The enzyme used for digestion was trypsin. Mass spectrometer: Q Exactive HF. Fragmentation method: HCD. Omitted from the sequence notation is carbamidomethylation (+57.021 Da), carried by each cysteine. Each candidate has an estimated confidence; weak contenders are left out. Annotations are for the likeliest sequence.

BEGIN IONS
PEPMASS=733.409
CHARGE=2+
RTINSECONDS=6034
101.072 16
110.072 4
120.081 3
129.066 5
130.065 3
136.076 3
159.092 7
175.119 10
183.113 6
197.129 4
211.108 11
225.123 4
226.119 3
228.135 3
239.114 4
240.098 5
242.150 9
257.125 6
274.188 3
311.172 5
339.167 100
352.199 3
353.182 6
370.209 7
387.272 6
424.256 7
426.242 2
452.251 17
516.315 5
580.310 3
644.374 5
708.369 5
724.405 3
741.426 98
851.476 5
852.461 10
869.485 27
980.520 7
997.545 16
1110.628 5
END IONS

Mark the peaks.
175.119 y1, 274.188 y2, 387.272 y3, 516.315 y4, 644.374 y6, 741.426 y7, 869.485 y8, 997.545 y9, 1110.628 y10, 228.135 b2, 851.476 y8-H2O, 852.461 y8-NH3, 426.242 y8-H2O++, 980.520 y9-NH3, 211.108 b2-NH3, 339.167 b3-NH3, 452.251 b4-NH3, 580.310 b5-NH3, 708.369 b6-NH3, 101.072 a1, 724.405 prec-H2O++, 129.066 internal GA, 226.119 internal QP, 242.150 internal QL, 257.125 internal QQ, 370.209 internal QLQ

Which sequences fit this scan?
QVQLQQPGAELVR (prob. 0.99)

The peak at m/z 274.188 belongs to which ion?
The annotation at m/z 274.188 is y2, which stands for the last 2 residues (VR), charge 1+.